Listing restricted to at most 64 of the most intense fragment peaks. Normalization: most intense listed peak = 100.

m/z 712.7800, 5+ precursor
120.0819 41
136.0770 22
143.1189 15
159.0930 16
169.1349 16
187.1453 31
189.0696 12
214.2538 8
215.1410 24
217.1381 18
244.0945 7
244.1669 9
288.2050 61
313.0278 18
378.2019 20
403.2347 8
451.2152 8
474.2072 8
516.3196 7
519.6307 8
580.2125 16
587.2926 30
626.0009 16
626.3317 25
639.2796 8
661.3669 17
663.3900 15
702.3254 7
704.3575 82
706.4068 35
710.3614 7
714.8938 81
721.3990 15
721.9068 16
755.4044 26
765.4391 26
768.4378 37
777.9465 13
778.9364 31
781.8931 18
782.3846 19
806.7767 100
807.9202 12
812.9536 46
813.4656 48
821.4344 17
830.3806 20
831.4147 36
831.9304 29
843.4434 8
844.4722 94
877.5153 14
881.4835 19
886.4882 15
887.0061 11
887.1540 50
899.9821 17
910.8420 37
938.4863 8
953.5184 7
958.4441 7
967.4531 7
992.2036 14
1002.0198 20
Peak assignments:
imm(Y): 136.0770
imm(W): 159.0930
a2: 217.1381
b4: 474.2072
b5: 587.2926
y16^3: 663.3900
b6: 702.3254
y17^3: 706.4068
y18^3: 768.4378
y19^3: 806.7767
b7: 830.3806
y20^3: 844.4722
y14^2: 881.4835
y21^3: 887.1540
y22^3: 910.8420
y23^3: 953.5184
Assignment: LMDNIDQAQLDWELIYIGRKRMQVKEPEK [0.90]
Modifications: none; Formula: C157H255N43O47S2; Matched intensity: 34%; Bond coverage: 11 of 28; Source protein: Procollagen galactosyltransferase 2 (COLGALT2, Q8IYK4); Position in protein: 452-480

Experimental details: Taxonomy: Homo sapiens. Proteins were digested with trypsin. Fragment ions were generated by HCD.